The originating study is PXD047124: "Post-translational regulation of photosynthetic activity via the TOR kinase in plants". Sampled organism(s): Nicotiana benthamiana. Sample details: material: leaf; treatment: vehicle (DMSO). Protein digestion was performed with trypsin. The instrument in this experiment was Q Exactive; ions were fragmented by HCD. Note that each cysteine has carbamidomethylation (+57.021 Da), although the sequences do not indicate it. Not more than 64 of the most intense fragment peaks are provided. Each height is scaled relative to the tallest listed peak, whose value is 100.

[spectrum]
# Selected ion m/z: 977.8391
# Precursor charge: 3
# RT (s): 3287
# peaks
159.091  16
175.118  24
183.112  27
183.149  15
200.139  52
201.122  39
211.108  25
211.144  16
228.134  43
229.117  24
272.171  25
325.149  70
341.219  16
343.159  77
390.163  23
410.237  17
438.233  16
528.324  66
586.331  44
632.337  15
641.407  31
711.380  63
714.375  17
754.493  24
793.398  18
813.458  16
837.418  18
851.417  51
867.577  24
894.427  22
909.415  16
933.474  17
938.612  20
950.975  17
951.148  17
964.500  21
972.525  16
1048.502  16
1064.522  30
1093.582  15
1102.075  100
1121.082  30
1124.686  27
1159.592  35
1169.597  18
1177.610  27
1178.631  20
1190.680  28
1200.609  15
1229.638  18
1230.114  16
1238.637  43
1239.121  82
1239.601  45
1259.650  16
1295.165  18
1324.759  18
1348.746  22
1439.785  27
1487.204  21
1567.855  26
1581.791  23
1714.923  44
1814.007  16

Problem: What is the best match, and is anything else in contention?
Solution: EVNIGTDPYEVFQDAEWALLIGAKPR [secure]

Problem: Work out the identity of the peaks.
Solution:
- y19++, 1102.075
- b3, 343.159
- b3-H2O, 325.149
- y5, 528.324
- int AK, 200.139
- y15, 1714.923
- int NI, 228.134
- y22++, 1238.637
- a2, 201.122
- y20++, 1159.592
- y6, 641.407
- y13, 1439.785
- y10, 1124.686
- y14, 1567.855
- y2, 272.171
- b2-H2O, 211.108
- y7, 754.493
- b2, 229.117
- y1, 175.118
- y8, 867.577
- int PYE, 390.163
- y9, 938.612
- y12, 1324.759
- y23++, 1295.165
- b4-H2O, 438.233
- immonium W, 159.091
- y22-NH3++, 1230.114
- y16, 1814.007

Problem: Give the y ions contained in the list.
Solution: y1, y2, y5, y6, y7, y8, y9, y10, y12, y13, y14, y15, y16, y19, y20, y22 and y23.

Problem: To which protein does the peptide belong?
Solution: Malate dehydrogenase [NADP], chloroplastic (LOC104222455, A0A1U7WCP6, Nicotiana sylvestris), residues 160 to 185; the same sequence is also encoded elsewhere (other genes: 2).

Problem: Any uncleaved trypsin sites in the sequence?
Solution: No.

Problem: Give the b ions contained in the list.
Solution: b2 and b3.